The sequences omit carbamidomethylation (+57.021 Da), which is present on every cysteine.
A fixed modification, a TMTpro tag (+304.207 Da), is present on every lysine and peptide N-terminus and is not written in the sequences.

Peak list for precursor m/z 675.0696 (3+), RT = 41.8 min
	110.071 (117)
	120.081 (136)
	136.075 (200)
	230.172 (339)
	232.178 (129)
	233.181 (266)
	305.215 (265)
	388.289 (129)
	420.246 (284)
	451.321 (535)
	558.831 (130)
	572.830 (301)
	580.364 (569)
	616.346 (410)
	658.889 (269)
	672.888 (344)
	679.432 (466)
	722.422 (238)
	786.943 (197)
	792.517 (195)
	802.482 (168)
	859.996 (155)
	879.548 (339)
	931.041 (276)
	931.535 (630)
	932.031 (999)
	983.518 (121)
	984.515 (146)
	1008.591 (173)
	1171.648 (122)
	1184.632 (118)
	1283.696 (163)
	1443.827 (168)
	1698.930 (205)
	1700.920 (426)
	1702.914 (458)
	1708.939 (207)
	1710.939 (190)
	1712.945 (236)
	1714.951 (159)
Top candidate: DKYESLVEK (99%)
Formula: C73[13C]21H154N14[15N]6O27 | Calculated monoisotopic mass: 2022.1819 Da | Precursor mass error: +2.5 ppm | Bond coverage: 8 of 8 | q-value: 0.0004 | Protein match: Deoxycytidine kinase (DCK, P27707) | Observed mass: 2022.187 Da | Residues the ladder does not order: none
Labelled peaks:
	110.071 (117) = ?
	120.081 (136) = ?
	136.075 (200) = Imm-Y
	230.172 (339) = ?
	232.178 (129) = ?
	233.181 (266) = ?
	305.215 (265) = intact tag
	388.289 (129) = ?
	420.246 (284) = b_1
	451.321 (535) = y_1
	558.831 (130) = ?
	572.830 (301) = b_4(2+)
	580.364 (569) = y_2
	616.346 (410) = b_5(2+)
	658.889 (269) = ?
	672.888 (344) = b_6(2+)
	679.432 (466) = y_3
	722.422 (238) = b_7(2+)
	786.943 (197) = b_8(2+)
	792.517 (195) = y_4
	802.482 (168) = y_8(2+)
	859.996 (155) = ?
	879.548 (339) = y_5
	931.041 (276) = ?
	931.535 (630) = ?
	932.031 (999) = ?
	983.518 (121) = ?
	984.515 (146) = ?
	1008.591 (173) = y_6
	1171.648 (122) = y_7
	1184.632 (118) = ?
	1283.696 (163) = ?
	1443.827 (168) = b_7
	1698.930 (205) = ?
	1700.920 (426) = ?
	1702.914 (458) = ?
	1708.939 (207) = ?
	1710.939 (190) = ?
	1712.945 (236) = ?
	1714.951 (159) = ?

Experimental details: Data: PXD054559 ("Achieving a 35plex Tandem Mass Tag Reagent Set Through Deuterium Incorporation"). Sample species: Homo sapiens. Recorded for this sample: material: cells. Cleaved with trypsin. The peptide ions were fragmented by HCD.